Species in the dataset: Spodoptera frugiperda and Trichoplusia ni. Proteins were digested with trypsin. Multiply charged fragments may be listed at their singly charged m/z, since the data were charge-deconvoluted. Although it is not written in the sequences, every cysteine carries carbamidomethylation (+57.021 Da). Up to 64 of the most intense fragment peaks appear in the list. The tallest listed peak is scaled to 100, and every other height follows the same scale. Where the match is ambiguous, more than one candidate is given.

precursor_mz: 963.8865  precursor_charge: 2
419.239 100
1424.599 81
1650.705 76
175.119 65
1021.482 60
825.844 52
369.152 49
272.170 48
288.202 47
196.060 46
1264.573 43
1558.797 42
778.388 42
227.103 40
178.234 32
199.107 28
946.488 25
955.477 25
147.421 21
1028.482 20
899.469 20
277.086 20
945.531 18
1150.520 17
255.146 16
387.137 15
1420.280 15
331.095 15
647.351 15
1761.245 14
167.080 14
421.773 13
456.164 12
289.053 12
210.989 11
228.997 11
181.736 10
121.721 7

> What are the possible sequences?
EM[Oxidation]PECNENEMLDFPR - 0.99

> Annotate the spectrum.
| m/z | ion |
|---|---|
| 175.119 | y1 |
| 272.170 | y2 |
| 419.239 | y3 |
| 647.351 | y5 |
| 778.388 | y6 |
| 1021.482 | y8 |
| 1150.520 | y9 |
| 1264.573 | y10 |
| 1424.599 | y11 |
| 1650.705 | y13 |
| 825.844 | y13++ |
| 277.086 | b2 |
| 255.146 | y2-NH3 |
| 199.107 | internal PE-CO |
| 227.103 | internal PE |